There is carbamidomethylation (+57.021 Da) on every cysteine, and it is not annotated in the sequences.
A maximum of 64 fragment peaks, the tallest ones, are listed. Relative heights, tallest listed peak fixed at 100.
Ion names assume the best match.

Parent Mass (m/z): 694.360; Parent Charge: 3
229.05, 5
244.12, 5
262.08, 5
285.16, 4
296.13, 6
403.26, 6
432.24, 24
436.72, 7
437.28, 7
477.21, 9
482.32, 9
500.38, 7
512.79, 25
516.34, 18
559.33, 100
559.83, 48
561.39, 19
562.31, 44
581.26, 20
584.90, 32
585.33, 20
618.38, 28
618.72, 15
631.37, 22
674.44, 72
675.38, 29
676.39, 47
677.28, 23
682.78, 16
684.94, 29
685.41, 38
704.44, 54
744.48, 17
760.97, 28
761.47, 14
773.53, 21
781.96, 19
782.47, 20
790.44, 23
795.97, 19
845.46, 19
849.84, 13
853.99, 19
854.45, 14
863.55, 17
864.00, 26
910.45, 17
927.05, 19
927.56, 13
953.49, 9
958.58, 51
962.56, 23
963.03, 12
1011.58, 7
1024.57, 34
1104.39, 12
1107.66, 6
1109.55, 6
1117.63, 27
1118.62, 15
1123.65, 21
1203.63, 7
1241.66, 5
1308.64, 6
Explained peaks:
- 674.44: y6
- 704.44: b13++
- 958.58: y9
- 562.31: b10++
- 1024.57: b9
- 675.38: y6 M+1
- 760.97: b14++
- 512.79: b9++
- 432.24: y4
- 962.56: y18++
- 1123.65: b10
- 773.53: y7
- 561.39: y5
- 853.99: b16++
- 927.05: y17++
- 910.45: b17++
- 618.72: y17+++
- 953.49: b8
- 477.21: b8++
- 1308.64: b12
- 262.08: y2
- 229.05: b2
- 244.12: y2-H2O
- 285.16: b5++
Suggested sequence: [Carbamyl]-NAPNELRDAVGQVIEGLDK
Chance of being right: 0.75
Precursor neutral mass: 2080.058 Da

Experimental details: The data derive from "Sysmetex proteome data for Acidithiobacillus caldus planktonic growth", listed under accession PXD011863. The sample was sourced from Acidithiobacillus caldus. Cells pelleted, proteins acetone-precipitated, urea/thiourea dissolved, reduced, alkylated, digested with LysC and trypsin, STAGE-tip cleanup; nanoUPLC HSS T3 C18, 180 min gradient, LTQ Orbitrap Elite positive mode, CID ion-trap MS/MS. Digestion: trypsin. Instrument for these spectra: LTQ Orbitrap Elite. Fragment masses are of low resolution, good to about 0.5 m/z.